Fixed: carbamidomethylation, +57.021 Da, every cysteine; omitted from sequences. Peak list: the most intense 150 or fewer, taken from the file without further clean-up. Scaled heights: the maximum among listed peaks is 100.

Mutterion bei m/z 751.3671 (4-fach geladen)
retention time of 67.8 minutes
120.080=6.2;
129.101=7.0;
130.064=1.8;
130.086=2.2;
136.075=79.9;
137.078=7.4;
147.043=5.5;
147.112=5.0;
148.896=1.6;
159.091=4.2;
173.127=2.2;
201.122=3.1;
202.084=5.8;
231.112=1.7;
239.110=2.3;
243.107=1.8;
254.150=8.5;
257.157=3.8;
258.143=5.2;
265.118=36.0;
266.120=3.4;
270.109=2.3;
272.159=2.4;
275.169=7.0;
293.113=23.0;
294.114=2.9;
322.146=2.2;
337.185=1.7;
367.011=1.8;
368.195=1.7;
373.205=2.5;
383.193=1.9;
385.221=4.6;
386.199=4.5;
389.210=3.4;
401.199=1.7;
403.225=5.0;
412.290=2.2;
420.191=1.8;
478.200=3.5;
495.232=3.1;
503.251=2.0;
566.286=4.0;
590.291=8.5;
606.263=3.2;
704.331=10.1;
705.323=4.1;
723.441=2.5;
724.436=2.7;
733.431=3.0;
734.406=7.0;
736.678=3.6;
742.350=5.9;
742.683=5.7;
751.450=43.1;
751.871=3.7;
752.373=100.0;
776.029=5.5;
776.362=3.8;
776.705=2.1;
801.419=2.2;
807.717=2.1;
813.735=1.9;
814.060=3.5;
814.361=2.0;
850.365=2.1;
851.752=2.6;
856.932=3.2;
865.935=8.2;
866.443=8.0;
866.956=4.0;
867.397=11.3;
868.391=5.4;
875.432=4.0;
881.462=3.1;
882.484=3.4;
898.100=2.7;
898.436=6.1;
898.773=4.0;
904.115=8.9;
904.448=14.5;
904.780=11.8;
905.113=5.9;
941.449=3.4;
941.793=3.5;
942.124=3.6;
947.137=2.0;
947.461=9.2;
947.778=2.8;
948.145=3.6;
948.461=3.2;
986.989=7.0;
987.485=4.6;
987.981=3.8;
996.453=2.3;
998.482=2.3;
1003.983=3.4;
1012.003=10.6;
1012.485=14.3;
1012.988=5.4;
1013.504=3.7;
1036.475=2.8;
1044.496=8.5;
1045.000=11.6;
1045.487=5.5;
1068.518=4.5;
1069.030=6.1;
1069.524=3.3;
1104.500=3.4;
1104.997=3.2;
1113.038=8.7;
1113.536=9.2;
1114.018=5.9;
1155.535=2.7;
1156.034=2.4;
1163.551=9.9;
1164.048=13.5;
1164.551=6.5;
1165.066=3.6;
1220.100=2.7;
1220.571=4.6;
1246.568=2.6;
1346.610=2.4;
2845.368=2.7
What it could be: unassigned
Measured neutral mass: 3001.439 Da

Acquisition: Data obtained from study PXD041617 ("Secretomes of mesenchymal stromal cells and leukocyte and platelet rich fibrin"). The sample derives from Homo sapiens. Proteolysis was carried out with trypsin. Instrument: LTQ Orbitrap Elite (fragmentation by HCD).